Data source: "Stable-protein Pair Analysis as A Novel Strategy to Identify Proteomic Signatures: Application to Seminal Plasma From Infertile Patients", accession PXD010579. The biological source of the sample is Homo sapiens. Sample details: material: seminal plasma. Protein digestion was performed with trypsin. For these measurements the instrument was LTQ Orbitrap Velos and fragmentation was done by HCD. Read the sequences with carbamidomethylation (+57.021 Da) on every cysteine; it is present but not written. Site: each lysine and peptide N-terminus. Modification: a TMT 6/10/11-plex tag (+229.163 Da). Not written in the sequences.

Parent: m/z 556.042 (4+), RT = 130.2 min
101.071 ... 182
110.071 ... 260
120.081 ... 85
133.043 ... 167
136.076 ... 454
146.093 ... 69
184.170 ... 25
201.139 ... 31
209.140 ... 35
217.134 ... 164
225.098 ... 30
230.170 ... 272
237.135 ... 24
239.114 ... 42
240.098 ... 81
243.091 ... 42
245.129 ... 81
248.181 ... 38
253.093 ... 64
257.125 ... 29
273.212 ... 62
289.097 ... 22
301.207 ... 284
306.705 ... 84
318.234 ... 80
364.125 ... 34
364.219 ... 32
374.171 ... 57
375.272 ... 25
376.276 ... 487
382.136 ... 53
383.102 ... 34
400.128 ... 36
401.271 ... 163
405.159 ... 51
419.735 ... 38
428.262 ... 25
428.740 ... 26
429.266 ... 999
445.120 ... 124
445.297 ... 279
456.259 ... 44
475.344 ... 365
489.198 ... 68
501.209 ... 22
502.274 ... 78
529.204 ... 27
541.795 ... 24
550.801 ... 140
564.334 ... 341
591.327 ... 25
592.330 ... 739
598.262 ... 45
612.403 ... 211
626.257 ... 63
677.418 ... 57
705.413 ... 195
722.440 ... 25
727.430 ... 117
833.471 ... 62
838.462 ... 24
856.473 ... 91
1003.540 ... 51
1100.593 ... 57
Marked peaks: 101.07 [imm(Q)] | 110.07 [imm(H)] | 120.08 [imm(F)] | 133.04 [imm(C(cam))] | 136.08 [imm(Y)] | 209.14 [int(HV-CO)] | 217.13 [int(PF-CO)] | 225.10 [int(DH-CO)] | 230.17 [tag ion] | 237.14 [int(HV)] | 245.13 [int(PF)] | 253.09 [int(DH)] | 257.13 [int(QQ)] | 273.21 [a1] | 289.10 [int(QC)] | 301.21 [b1] | 306.71 [y3^2+] | 364.13 [int(EDH-H2O)] | 364.22 [y4^2+] | 374.17 [int(PFE)] | 376.28 [y1] | 382.14 [int(EDH)] | 401.27 [a2] | 405.16 [int(CPF)] | 419.74 [y5-H2O^2+] | 428.74 [y5^2+] | 429.27 [b2] | 475.34 [y2] | 489.20 [int(PFED)] | 502.27 [y6^2+] | 529.20 [int(FEDH)] | 541.80 [y7-H2O^2+] | 550.80 [y7^2+] | 564.33 [a3] | 592.33 [b3] | 612.40 [y3] | 626.26 [int(PFEDH)] | 677.42 [a4] | 705.41 [b4] | 727.43 [y4] | 833.47 [b5] | 838.46 [y5-H2O] | 856.47 [y5] | 1003.54 [y6] | 1100.59 [y7]
Proposed sequence: AQYLQQCPFEDHVK
Certainty: 99%
Modified residues: only the fixed ones
Theoretical neutral mass: 2220.1403 Da
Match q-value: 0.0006
Source protein: Albumin (ALB, P02768)
Residues: 52-65
Taxon: Homo sapiens
Measured neutral mass: 2220.139 Da
Termini: one end was not made by the enzyme
Stretches of unproven order: Q6-C7